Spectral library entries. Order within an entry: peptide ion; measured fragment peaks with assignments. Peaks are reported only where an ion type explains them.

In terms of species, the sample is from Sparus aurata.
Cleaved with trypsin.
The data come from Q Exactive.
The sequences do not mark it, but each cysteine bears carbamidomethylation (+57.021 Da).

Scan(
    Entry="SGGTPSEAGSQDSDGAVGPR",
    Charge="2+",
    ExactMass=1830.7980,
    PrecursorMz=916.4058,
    mz=[157.097, 167.081, 175.119, 185.091, 202.081, 285.118, 296.124, 303.129, 314.133, 329.192, 382.170, 385.171, 428.260, 469.204, 556.318, 598.244, 669.284, 756.335, 758.377, 765.340, 765.844, 873.406, 1001.466, 1088.493, 1127.502, 1145.514, 1216.551, 1345.585, 1432.620, 1529.683],
    h=[20, 9, 12, 26, 13, 18, 23, 17, 30, 46, 11, 18, 17, 11, 73, 30, 16, 14, 33, 52, 66, 34, 50, 41, 13, 100, 86, 23, 26, 43],
    ion=["int VG", "int PS-18", "y1", "int PS", "b3", "b4-18", "int PSE-18", "b4", "int PSE", "y3", "b5-18", "int PSEA", "y4", "b6-18", "y6", "b7-18", "b8-18", "y16-18^2+", "y8", "y16^2+", "y16^2+ isotope", "y9", "y10", "y11", "y12-18", "y12", "y13", "y14", "y15", "y16"]
)
Conf.: confident